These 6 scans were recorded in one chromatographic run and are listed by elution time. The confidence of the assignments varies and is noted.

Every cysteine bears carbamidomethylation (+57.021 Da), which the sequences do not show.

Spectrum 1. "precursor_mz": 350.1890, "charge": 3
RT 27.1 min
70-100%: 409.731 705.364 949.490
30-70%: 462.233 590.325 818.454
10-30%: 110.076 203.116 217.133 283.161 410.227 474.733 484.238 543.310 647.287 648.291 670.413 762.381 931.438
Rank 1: VMLDKWEK, very high
Explained intensity: 62%; Cleavages seen: 5 of 7; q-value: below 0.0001
Labelled peaks:
y6^2	409.731
y3	462.233
y4	590.325
y5	705.364
y6	818.454
y7	949.490

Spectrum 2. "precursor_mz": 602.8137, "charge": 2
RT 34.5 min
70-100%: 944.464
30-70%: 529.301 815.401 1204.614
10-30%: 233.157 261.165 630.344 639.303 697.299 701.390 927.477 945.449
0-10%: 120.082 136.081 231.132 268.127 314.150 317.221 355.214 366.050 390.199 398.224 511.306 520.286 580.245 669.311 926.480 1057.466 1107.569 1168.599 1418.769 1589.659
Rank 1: FIENATPDGLK, very high
Explained intensity: 47%; Cleavages seen: 7 of 10; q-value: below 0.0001
Labelled peaks:
imm(F)	120.082
b2	261.165
y3	317.221
b3	390.199
y10-H2O^2	520.286
y5	529.301
y6	630.344
y7	701.390
y9-H2O	926.480
y9	944.464
b9	945.449

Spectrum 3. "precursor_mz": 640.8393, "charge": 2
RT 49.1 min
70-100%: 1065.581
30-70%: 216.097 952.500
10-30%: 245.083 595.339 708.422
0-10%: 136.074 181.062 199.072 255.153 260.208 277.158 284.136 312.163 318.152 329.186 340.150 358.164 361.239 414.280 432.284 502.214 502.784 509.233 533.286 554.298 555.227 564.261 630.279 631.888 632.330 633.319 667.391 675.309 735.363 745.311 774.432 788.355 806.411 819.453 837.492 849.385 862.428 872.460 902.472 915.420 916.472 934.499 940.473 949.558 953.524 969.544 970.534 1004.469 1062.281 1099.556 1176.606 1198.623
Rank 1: SQIDELYATIK, very high
Explained intensity: 65%; Cleavages seen: 6 of 10; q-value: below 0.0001
Labelled peaks:
imm(Y)	136.074
b2-NH3	199.072
b2	216.097
b3	329.186
y3	361.239
y4	432.284
y9^2	533.286
b5-H2O	555.227
y5	595.339
precursor-NH3^2	632.330
y6	708.422
y7-H2O	819.453
b7	849.385
y8-H2O	934.499
y8	952.500
b9-NH3	1004.469
y9	1065.581
y10-NH3	1176.606

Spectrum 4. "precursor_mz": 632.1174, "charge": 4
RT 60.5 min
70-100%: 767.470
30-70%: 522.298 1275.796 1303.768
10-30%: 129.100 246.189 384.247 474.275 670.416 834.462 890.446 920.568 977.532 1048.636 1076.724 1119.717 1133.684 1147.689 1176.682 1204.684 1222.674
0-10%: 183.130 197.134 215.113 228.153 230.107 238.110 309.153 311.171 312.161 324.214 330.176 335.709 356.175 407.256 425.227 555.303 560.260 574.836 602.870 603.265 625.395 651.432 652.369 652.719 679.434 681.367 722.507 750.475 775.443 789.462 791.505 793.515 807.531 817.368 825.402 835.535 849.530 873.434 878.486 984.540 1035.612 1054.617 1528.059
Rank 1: GVAGALRPLLQGAVPAASEPPVLDVK, low
Labelled peaks:
a2	129.100
y6^2	335.709
int. PPVLD	522.298
b13^2	602.870
y13-H2O^2	652.369
y6	670.416
y7	767.470
b12	1133.684
y24-NH3^2	1176.682
y12	1222.674

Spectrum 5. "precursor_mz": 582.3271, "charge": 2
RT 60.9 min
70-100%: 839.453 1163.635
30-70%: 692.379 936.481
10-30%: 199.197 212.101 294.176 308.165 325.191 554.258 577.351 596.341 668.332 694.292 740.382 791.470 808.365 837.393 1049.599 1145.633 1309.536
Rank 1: NPIFDAIVFK, high
Explained intensity: 59%; Cleavages seen: 5 of 9; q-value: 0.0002
Labelled peaks:
b2	212.101
y2	294.176
b3-NH3	308.165
b3	325.191
y6	692.379
y7	839.453
y9	1049.599
precursor	1163.635

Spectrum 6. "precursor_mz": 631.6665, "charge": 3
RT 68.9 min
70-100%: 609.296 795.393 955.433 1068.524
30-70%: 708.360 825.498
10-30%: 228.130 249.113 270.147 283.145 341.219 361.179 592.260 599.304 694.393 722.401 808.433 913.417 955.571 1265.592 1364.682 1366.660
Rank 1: LINAVSNIICSVTFGER, high
Explained intensity: 71%; Cleavages seen: 7 of 16; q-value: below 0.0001
Labelled peaks:
b3	341.219
y3	361.179
y5	609.296
b7-H2O	694.393
y6	708.360
y7	795.393
b8	825.498
y8	955.433
y9	1068.524
y12-H2O	1364.682

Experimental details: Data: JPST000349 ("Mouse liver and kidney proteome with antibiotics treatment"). Organism of origin: Mus musculus. Proteins were digested with trypsin. Recorded on TripleTOF 5600.